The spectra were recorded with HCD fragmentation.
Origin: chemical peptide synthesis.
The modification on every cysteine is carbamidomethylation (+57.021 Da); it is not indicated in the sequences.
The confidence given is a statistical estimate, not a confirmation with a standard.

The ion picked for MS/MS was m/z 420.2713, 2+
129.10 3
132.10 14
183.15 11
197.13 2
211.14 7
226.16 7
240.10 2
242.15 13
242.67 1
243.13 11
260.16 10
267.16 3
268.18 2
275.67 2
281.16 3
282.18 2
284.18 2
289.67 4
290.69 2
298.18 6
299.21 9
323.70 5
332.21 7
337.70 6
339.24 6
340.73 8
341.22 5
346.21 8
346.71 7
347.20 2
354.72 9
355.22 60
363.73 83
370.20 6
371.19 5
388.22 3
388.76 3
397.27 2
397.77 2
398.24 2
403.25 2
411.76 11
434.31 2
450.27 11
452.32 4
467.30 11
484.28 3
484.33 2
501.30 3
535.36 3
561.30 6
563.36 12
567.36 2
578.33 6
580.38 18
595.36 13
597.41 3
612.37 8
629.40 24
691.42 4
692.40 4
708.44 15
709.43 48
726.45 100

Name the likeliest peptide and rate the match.
1. LPKLQQL (99%)

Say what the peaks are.
y6	726.45
y6^2	363.73
y6-NH3^2	355.22
y6-NH3	709.43
y5	629.40
b5	580.38
b6	708.44
y1	132.10
y2-H2O	242.15
int PKLQQ	595.36
b5-NH3	563.36
a2	183.15
int PKLQ	467.30
y2-NH3	243.13
p-NH3^2	411.76
y2	260.16
b6^2	354.72
y5-NH3	612.37
b6-NH3^2	346.21
int PK	226.16
b2	211.14
b3	339.24
y3-NH3	371.19
b4	452.32
b6-NH3	691.42
y4	501.30
y3	388.22
y4-NH3	484.28
b5^2	290.69
b4-H2O	434.31
b5-NH3^2	282.18

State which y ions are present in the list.
y1, y2, y3, y4, y5 and y6.

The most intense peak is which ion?
It is y6 at m/z 726.45: the last 6 residues (PKLQQL), charge 1+.